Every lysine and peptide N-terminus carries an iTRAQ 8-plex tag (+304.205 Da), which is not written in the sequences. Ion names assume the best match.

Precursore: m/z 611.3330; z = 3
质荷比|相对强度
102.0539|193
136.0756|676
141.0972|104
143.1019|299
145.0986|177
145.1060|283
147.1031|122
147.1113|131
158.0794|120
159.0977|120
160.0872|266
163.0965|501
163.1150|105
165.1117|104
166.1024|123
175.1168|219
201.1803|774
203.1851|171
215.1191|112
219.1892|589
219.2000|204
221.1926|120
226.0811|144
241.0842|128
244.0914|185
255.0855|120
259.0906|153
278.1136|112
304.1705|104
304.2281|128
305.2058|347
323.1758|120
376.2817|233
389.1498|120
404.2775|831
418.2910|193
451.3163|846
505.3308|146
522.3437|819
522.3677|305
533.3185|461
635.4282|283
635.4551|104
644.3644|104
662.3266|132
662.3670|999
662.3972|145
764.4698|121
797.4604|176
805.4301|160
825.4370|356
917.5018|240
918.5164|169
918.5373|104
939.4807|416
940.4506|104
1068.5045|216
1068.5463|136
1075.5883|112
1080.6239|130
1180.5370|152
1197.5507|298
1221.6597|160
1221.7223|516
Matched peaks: 451.3163 y1 +K | 522.3437 y2 +A | 635.4282 y3 +L | 764.4698 y4 +E | 404.2775 b1 +V | 533.3185 b2 +E | 662.3670 b3 +E | 825.4370 b4 +Y | 939.4807 b5 +N | 1068.5045 b6 +E | 1197.5507 b7 +E | 644.3644 b3-H2O | 1180.5370 b7-NH3 | 376.2817 a1 | 505.3308 a2 | 102.0539 imm E | 136.0756 imm Y
Ranked matches: {"VEEYNEELAK": "almost certain, 99%"}
Formula: C67[13C]14H130N18[15N]2O27 | Monoisotopic mass: 1830.9825 Da | Mass error: -2.9 ppm | Explained intensity: 44% | Bond coverage: 9 of 9 | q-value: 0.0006 | Protein's organism: Thermococcus eurythermalis

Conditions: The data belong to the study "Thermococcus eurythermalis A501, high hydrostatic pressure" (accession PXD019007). Sample from Thermococcus eurythermalis. Quantitative proteomics of the hyperthermophilic, piezophilic archaeon Thermococcus eurythermalis A501 under extreme stresses, here high hydrostatic pressure. Cells grown at 40 MPa (at 85°C and 95°C) were compared with the optimal condition (85°C, pH 7, 2.3% NaCl, 10 MPa), using quadruplicate cultures and 8-plex iTRAQ labelling. Recorded for this sample: strain: A501; material: cells; medium: Thermococcales rich medium; genome: CP008887-CP008888. For digestion, trypsin was used. MS instrument: TripleTOF 5600.